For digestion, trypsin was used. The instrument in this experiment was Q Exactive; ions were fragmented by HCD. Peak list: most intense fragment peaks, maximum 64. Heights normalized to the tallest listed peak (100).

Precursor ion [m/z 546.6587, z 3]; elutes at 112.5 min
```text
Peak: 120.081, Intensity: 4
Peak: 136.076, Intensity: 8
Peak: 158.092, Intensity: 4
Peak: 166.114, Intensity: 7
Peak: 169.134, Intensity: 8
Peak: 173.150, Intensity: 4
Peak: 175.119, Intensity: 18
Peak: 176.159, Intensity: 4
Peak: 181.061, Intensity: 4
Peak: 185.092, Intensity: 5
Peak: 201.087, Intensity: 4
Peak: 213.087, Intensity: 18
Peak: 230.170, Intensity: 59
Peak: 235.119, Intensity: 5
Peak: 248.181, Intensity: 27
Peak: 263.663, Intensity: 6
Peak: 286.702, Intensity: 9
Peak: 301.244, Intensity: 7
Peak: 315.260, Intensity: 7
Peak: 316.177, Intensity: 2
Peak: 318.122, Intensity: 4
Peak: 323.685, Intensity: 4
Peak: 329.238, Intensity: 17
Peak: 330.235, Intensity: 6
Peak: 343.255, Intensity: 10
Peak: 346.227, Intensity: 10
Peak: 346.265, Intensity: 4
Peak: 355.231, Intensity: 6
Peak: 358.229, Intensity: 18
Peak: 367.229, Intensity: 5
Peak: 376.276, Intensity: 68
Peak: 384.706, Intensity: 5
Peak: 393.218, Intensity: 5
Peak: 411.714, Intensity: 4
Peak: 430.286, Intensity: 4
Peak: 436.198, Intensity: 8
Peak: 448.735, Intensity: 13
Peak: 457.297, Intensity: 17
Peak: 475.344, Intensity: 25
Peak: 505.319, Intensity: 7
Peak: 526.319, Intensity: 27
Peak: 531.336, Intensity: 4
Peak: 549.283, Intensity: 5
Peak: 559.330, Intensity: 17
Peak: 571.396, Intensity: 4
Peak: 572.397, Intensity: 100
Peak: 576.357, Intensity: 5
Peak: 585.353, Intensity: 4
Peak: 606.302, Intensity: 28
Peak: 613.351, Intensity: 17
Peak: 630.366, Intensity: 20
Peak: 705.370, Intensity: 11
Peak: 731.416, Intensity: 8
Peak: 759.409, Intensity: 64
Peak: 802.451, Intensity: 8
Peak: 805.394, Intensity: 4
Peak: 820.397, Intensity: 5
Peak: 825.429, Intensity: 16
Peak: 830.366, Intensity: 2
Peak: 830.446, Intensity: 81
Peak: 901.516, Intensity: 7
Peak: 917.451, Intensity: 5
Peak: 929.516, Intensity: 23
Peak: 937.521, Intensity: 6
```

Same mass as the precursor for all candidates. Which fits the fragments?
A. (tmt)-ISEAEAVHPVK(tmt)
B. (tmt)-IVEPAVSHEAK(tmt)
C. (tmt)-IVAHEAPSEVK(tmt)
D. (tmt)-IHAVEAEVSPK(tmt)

Option: A; peptide: (tmt)-ISEAEAVHPVK(tmt).

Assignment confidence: 99%
Peak annotations:
376.276	y1
475.344	y2
572.397	y3
286.702	y3++
355.231	y4++
343.255	b1
430.286	b2
559.330	b3
630.366	b4
759.409	b5
830.446	b6
929.516	b7
315.260	a1
531.336	a3
731.416	a5
802.451	a6
901.516	a7
201.087	int EA
235.119	int HP
230.170	intact tag